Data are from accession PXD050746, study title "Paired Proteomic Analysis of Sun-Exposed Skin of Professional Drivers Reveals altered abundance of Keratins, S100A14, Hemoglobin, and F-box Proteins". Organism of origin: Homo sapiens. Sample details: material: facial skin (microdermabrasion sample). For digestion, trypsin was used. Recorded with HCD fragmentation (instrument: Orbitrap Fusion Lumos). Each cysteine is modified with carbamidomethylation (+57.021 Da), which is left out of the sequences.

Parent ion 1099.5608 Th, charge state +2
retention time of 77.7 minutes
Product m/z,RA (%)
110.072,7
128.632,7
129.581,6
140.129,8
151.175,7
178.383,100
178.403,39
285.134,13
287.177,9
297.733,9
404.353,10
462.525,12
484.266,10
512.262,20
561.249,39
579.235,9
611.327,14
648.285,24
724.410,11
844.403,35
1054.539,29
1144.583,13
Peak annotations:
mz,ion
561.249,y5
648.285,y6
844.403,y8
1054.539,y10
512.262,b4
611.327,b5
724.410,b6
1144.583,b10
484.266,a4
285.134,int FH
110.072,immonium H
Best candidate: VQFHVLSAFDPLPVSPSDDK
Estimated probability: 90%
Alternative assignments: none in contention
Precursor error: +0.7 ppm
Backbone bonds with an ion: 7 of 19
Protein's organism: Homo sapiens
Observed mass: 2197.107 Da
Residues the ladder does not order: V1-H4, S7-D10, P11-L12, P13-V14, P16-K20